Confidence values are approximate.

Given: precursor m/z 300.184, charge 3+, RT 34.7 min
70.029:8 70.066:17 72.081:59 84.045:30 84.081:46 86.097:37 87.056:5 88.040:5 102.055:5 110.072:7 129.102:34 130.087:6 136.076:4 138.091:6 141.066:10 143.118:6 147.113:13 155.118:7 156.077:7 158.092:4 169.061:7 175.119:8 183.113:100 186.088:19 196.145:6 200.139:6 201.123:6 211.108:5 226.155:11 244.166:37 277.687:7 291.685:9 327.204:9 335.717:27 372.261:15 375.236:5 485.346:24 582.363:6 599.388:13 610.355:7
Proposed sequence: EVANLKPK
Confidence: very high
PTMs: none
Monoisotopic mass: 897.5284 Da
Explained intensity: 68%
Backbone bonds with an ion: 6 of 7
From protein: Transcription elongation factor SPT5 (SUPT5H, O00267)
Taxon: Homo sapiens
Residues whose order the peaks leave open: E1-V2
Interpreted peaks:
70.066  imm P
72.081  imm V
84.045  imm E-H2O
84.081  imm K-NH3
86.097  imm L/I
87.056  imm N
102.055  a1
129.102  y1-H2O
130.087  y1-NH3
147.113  y1
158.092  int AN-CO
186.088  int AN
201.123  a2
211.108  b2-H2O
226.155  y2-H2O
244.166  y2
291.685  y5-NH3²⁺
327.204  y6-NH3²⁺
335.717  y6²⁺
372.261  y3
485.346  y4
582.363  y5-NH3
599.388  y5

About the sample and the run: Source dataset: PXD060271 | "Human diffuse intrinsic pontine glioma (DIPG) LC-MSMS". The sample was taken from Homo sapiens. The proteins were cleaved with trypsin. Tandem mass spectra were obtained on Q Exactive HF by means of HCD fragmentation.